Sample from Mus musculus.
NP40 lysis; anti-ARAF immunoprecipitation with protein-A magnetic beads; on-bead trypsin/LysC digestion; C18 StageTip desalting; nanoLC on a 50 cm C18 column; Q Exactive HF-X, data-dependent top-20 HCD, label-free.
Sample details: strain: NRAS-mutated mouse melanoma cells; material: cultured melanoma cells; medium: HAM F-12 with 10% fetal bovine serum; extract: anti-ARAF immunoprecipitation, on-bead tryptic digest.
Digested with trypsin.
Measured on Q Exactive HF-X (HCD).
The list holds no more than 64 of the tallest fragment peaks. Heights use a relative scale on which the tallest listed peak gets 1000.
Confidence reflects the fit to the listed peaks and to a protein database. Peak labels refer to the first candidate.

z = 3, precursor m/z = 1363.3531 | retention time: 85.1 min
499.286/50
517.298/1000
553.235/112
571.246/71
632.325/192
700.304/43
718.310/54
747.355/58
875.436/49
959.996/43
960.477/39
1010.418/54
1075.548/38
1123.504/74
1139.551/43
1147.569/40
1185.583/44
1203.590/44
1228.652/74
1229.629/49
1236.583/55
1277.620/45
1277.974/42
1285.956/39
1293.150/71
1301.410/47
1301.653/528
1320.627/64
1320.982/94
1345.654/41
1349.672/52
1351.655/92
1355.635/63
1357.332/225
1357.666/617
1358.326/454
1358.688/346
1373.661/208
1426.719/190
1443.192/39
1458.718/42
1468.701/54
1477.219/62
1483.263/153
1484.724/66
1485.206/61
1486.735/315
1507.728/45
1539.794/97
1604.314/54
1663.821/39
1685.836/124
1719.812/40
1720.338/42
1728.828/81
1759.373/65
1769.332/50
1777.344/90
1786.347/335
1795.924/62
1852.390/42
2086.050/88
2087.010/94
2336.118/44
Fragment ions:
517.30  y5
632.33  y6 +D
747.36  y7 +D
875.44  y8 +K
1075.55  y10 +SL
1203.59  y11 +Q
960.00  y17^2
1139.55  y20^2 +TEE
1301.65  y23^2 +PNL
1426.72  y25^2 +HL
1483.26  y26^2 +L
1539.79  y27^2 +I
1604.31  y28^2 +E
1685.84  y29^2 +Y
1759.37  y30^2 +F
571.25  b5
718.31  b6 +F
1010.42  b8 +YE
1123.50  b9 +I
1236.58  b10 +L
1373.66  b11 +H
1486.74  b12 +L
1443.19  b24^2
1728.83  b29^2
1786.35  b30^2 +D
499.29  y5-18
1185.58  y11-18
1293.15  y23-17^2
1349.67  y24-17^2
553.24  b5-18
700.30  b6-18
1355.64  b11-18
1468.70  b12-18
1719.81  b29-18^2
1720.34  b29-17^2
1777.34  b30-18^2
1458.72  a12
1357.33  precursor-18^3
1357.67  precursor-17^3
Best candidate: EQQNAFYEILHLPNLTEEQRNGFIQSLKDDPSVSK, 0.90
Explained intensity: 72%
Cleavages seen: 16 of 34
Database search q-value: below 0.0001
Protein's organism: Staphylococcus aureus
Measured neutral mass: 4087.037 Da
Residues whose order the peaks leave open: E1-A5, P13-L15, T16-E18, Q19-I24, S26-L27, P31-K35